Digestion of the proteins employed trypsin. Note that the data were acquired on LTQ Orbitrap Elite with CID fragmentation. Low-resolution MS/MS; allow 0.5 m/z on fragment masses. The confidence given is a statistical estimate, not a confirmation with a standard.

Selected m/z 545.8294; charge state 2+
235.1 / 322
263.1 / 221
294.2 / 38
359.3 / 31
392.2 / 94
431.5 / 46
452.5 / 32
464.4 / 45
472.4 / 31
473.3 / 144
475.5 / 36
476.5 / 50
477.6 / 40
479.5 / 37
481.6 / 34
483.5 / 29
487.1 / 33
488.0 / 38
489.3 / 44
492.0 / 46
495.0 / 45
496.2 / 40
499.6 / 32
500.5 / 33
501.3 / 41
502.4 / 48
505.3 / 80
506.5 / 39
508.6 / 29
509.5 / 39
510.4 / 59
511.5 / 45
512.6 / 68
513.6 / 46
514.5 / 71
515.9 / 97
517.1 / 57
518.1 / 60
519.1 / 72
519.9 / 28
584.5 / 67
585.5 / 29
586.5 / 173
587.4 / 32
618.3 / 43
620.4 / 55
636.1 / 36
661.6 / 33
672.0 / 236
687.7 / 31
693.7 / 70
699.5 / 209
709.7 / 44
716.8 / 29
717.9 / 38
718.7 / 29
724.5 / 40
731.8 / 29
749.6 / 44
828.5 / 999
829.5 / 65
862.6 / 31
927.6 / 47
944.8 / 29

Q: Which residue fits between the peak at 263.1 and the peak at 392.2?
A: The distance between the peaks is 129.1, which fits the residue mass of glutamate (E), 129.0.

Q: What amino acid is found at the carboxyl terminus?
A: Lysine, written K.

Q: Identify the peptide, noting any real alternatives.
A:
1) YVEILNIVK (very high)

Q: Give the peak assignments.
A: a2 235.1 | b2 263.1 | y3 359.3 | b3 392.2 | y4 473.3 | b4 505.3 | y5 586.5 | y5 iso1 587.4 | y6 699.5 | y7 828.5 | y7 iso1 829.5

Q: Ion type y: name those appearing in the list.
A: y3, y4, y5, y6 and y7.

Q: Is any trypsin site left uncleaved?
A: None.

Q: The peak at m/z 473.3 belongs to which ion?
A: It is y4 at m/z 473.3: the last 4 residues (NIVK), charge 1+.

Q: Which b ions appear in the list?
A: b2, b3 and b4.